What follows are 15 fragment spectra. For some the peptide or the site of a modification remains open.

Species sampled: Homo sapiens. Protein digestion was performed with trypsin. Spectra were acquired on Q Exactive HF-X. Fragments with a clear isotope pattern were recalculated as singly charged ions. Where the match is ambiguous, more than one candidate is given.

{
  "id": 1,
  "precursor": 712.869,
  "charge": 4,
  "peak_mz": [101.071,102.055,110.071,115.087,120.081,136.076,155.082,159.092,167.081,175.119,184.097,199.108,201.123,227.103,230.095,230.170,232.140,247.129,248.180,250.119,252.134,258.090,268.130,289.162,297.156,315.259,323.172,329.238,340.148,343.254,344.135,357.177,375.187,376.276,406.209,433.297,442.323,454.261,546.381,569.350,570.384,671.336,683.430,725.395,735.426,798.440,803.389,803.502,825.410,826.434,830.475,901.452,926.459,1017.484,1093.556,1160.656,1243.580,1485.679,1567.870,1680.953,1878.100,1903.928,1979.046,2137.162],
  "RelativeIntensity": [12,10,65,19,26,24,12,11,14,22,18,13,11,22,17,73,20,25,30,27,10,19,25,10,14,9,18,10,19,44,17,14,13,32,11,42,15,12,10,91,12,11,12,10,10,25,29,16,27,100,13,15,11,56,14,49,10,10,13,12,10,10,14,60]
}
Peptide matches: {"[+229.1629]-SHYADVDPENQNFLLESNLGK[+229.1629]": "90%"}
Elemental formula: C120[13C]8H196N30[15N]2O41
Explained intensity: 28%
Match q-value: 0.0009
Protein match: Sodium-coupled neutral amino acid symporter 2 (SLC38A2, Q96QD8)
Matched peaks: 230.170 (cleaved tag) | 110.071 (imm H) | 1017.484 (b7) | 433.297 (y2) | 376.276 (y1) | 803.389 (b5) | 120.081 (imm F) | 136.076 (imm Y) | 101.071 (imm Q) | 454.261 (b2) | 102.055 (imm E) | 1485.679 (b11) | 546.381 (y3) | 1243.580 (b9)

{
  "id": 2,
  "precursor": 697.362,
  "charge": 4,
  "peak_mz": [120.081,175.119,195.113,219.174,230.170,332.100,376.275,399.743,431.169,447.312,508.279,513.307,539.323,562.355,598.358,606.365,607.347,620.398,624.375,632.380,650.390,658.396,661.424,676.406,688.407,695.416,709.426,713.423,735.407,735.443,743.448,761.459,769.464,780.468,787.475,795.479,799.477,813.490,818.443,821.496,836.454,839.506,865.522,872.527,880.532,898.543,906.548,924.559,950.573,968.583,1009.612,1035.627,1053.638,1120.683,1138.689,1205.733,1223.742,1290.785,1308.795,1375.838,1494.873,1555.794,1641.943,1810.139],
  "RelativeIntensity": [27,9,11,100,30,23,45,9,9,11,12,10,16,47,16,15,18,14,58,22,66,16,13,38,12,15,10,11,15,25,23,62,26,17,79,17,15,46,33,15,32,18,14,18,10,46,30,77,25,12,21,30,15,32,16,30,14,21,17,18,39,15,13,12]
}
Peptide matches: {"[+229.1629]-FMVQTIFAPPNTSDM[+15.9949]EAVWK[+229.1629]": "90%"}
Elemental formula: C122[13C]8H198N26[15N]2O35S2
Explained intensity: 18%
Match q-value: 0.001
Protein match: Vesicle-associated membrane protein-associated protein A (VAPA, Q9P0L0)
Matched peaks: 562.355 (y2) | 376.275 (y1) | 818.443 (b5-18) | 836.454 (b5) | 230.170 (cleaved tag) | 120.081 (imm F) | 607.347 (b3) | 1555.794 (y12-64) | 735.407 (b4) | 661.424 (y3) | 508.279 (b2)

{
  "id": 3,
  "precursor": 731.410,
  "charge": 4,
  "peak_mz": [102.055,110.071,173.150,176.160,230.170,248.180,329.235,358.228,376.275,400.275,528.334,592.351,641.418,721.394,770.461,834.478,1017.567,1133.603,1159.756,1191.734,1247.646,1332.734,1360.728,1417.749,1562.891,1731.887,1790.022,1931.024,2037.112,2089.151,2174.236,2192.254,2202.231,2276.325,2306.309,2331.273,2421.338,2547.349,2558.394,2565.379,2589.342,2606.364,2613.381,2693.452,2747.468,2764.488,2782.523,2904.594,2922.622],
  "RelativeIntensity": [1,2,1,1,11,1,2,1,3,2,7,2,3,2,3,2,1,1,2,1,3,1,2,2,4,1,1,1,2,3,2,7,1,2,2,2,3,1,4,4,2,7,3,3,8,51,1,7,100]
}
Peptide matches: {"[+229.1629]-QC[+57.0215]EK[+229.1629]ENLGWQK[+229.1629]LESEK[+229.1629]": "90%"}
Elemental formula: C117[13C]16H216N28[15N]4O38S
Explained intensity: 55%
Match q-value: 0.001
Protein match: Desmoplakin (DSP, P15924)
Matched peaks: 2922.622 (prec) | 230.170 (cleaved tag) | 2565.379 (y15) | 1562.891 (y9) | 376.275 (y1) | 1247.646 (b6) | 2089.151 (b11) | 2331.273 (b13) | 592.351 (y3) | 721.394 (y4) | 1417.749 (b8) | 834.478 (y5) | 1360.728 (b7) | 2174.236 (a12) | 2276.325 (y13) | 358.228 (b1) | 1332.734 (a7) | 102.055 (imm E) | 2547.349 (b15) | 1133.603 (b5) | 1731.887 (b10) | 1191.734 (y6) | 1790.022 (y11) | 2202.231 (b12)

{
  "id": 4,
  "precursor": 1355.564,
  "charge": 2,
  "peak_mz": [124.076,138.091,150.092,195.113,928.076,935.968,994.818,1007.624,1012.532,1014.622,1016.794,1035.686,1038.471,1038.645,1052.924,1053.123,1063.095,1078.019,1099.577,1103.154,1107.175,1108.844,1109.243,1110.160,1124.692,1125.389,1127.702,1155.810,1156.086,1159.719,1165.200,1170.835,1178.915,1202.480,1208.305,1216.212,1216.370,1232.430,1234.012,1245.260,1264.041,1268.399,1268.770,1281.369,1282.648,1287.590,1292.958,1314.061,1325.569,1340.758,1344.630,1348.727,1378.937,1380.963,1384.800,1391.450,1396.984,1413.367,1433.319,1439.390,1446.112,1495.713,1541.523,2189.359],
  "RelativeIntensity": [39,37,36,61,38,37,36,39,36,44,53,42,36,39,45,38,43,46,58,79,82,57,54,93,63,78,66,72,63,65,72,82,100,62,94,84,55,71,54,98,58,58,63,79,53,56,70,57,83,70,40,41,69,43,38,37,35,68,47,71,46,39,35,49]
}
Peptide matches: not identified

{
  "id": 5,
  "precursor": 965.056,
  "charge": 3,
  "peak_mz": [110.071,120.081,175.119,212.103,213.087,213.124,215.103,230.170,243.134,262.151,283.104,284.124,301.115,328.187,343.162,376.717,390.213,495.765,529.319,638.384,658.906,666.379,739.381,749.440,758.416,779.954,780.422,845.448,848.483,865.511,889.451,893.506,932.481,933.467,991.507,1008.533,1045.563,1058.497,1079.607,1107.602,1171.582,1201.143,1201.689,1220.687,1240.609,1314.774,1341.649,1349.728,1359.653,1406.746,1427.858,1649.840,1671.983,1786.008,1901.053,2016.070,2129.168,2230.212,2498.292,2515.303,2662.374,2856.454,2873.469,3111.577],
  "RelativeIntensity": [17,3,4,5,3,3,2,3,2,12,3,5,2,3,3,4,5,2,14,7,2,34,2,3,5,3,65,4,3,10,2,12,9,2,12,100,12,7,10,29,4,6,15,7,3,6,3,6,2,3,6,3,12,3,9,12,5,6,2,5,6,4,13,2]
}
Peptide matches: unassigned

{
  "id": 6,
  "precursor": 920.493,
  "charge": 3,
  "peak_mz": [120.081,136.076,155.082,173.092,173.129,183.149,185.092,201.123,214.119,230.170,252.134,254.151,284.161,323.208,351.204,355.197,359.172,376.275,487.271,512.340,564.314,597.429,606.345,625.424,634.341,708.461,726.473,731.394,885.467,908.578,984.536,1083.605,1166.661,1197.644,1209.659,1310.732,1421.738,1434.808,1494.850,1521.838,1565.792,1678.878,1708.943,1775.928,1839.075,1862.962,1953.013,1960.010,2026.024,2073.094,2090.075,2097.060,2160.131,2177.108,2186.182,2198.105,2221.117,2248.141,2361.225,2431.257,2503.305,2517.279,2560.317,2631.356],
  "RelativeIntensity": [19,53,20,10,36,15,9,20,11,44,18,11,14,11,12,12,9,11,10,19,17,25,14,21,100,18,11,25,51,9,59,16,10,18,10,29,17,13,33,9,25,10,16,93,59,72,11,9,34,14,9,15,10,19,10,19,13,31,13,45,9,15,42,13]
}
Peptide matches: unidentified

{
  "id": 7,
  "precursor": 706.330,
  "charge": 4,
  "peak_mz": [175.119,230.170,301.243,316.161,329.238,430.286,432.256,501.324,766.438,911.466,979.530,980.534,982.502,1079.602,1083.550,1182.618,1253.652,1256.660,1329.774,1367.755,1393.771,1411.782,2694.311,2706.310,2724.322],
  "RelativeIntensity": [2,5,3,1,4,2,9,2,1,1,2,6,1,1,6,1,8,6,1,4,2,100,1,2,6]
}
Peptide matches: unknown

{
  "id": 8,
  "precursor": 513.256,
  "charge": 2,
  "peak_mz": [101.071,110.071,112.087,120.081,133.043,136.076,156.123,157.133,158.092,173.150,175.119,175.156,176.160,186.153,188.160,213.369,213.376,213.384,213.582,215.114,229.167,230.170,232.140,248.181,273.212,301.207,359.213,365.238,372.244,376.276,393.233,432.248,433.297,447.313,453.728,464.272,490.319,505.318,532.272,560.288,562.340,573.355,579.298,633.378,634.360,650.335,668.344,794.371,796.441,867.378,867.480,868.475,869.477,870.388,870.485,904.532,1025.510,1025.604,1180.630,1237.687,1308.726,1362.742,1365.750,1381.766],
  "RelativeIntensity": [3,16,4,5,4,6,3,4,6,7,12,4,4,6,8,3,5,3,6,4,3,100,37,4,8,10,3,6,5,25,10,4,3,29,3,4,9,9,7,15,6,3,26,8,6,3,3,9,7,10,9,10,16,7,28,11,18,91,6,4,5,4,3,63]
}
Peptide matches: {"[+229.1629]-AAC[+57.0215]FDGR": "50%", "something unlisted": "50%"}
Matched peaks: 230.170 (cleaved tag) | 232.140 (y2) | 1025.510 (prec) | 175.119 (y1) | 301.207 (b1) | 794.371 (b5) | 273.212 (a1) | 532.272 (b3) | 158.092 (y1-17) | 120.081 (imm F) | 372.244 (b2) | 112.087 (imm R-17) | 215.114 (y2-17) | 133.043 (imm C(cam))

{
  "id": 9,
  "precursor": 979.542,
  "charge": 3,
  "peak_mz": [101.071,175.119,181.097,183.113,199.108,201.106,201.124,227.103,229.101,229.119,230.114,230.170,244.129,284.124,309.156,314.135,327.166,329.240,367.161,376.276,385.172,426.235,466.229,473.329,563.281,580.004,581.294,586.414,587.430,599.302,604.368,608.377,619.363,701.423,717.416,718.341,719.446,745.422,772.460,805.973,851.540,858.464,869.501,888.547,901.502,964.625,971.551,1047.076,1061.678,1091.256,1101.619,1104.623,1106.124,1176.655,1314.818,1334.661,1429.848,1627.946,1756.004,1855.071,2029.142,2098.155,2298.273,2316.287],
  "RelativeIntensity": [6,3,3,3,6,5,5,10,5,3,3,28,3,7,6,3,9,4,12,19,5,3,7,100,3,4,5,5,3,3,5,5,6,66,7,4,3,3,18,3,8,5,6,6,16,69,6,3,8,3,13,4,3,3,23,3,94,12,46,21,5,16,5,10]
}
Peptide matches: none found

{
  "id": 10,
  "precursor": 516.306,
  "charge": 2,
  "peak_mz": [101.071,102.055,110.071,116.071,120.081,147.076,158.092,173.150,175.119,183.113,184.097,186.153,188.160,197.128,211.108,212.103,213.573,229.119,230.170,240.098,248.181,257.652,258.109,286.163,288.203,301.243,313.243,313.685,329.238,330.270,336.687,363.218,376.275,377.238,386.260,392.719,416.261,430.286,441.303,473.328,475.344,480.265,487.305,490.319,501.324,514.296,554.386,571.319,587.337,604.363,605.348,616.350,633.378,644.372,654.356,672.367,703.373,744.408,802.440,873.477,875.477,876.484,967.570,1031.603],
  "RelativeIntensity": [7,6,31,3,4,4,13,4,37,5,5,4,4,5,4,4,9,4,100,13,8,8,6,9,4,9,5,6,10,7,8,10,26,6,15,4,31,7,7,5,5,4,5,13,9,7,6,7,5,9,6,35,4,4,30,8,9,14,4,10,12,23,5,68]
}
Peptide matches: {"[+229.1629]-VTADQLR": "75%", "something unlisted": "25%"}
Matched peaks: 230.170 (cleaved tag) | 1031.603 (prec) | 175.119 (y1) | 616.350 (b4) | 416.261 (y3) | 744.408 (b5) | 158.092 (y1-17) | 329.238 (b1) | 703.373 (y6) | 501.324 (b3) | 301.243 (a1) | 101.071 (imm Q) | 430.286 (b2) | 473.328 (a3) | 288.203 (y2)

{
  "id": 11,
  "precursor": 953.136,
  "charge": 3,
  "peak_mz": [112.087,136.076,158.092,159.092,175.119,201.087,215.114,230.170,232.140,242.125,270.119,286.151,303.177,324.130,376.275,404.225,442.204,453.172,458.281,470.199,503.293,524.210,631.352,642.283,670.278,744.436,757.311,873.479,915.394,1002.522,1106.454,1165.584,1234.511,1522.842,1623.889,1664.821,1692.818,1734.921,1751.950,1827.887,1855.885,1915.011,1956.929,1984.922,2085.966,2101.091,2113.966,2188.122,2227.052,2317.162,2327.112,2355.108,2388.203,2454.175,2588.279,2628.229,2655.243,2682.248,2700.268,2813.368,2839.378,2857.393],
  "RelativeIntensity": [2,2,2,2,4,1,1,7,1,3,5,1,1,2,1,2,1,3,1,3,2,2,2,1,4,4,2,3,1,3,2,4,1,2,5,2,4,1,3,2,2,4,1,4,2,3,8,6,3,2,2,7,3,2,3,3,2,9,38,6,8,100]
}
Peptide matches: not identified

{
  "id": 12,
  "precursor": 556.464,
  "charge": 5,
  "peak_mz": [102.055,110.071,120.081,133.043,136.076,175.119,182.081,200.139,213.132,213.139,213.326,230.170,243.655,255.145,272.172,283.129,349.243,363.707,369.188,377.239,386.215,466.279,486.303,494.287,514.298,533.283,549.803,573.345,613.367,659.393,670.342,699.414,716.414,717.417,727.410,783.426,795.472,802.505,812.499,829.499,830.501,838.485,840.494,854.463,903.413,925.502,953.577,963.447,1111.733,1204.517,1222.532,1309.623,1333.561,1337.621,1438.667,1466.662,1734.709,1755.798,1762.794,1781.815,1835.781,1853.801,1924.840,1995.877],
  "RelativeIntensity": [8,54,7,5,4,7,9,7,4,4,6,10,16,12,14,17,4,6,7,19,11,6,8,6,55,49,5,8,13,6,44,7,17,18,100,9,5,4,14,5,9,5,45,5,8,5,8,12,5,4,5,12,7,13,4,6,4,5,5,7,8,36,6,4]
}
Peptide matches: {"[+229.1629]-FTWSMK[+42.0106]TTSSMDPGDMMREIR": "20%", "[+229.1629]-C[+57.0215]FRIHC[+57.0215]WGGM[+15.9949]SDDSPGRELPR": "10%", "something unlisted": "70%"}
Matched peaks for the first candidate: 377.239 (b1) | 963.447 (b15-18^2) | 230.170 (cleaved tag) | 102.055 (imm E) | 573.345 (y4) | 1333.561 (y11-17) | 175.119 (y1) | 120.081 (imm F) | 349.243 (a1)

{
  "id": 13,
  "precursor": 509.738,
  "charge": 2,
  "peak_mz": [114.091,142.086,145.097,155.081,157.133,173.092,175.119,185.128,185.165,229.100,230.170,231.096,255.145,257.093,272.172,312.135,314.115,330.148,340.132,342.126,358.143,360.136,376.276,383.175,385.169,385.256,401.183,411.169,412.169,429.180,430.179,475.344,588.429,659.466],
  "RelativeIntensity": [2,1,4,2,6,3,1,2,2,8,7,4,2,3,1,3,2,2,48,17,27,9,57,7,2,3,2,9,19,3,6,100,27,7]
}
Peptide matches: {"[+42.0106]-VDMMDLPR": "55%", "something unlisted": "45%"}
Matched peaks: 385.256 (y3) | 114.091 (a1) | 255.145 (y2-17) | 175.119 (y1) | 272.172 (y2) | 142.086 (b1)

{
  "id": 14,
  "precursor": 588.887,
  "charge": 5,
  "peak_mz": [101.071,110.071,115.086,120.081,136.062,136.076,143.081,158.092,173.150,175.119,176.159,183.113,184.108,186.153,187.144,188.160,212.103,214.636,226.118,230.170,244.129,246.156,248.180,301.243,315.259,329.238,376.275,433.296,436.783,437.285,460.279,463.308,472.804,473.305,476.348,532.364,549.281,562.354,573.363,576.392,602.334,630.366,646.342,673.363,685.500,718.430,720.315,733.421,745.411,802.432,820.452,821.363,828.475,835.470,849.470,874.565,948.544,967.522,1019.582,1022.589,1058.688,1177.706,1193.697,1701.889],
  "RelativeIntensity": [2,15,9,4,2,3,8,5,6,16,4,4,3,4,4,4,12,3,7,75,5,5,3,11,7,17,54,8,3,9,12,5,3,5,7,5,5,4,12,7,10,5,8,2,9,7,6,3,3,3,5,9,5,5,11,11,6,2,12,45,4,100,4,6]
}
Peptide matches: unidentified

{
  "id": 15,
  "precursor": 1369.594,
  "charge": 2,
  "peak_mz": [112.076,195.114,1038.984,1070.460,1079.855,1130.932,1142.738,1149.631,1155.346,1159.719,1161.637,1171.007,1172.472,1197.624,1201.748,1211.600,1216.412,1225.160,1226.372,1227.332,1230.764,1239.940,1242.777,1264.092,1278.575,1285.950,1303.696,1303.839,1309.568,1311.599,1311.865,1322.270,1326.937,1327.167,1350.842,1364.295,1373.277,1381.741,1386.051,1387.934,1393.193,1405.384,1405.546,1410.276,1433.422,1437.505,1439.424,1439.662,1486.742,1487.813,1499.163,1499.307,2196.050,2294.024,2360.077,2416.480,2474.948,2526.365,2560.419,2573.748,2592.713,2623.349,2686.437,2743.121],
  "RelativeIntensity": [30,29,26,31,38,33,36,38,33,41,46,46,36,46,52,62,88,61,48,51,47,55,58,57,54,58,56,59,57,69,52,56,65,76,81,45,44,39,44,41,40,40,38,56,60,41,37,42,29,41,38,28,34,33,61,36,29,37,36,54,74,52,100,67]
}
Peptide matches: no confident match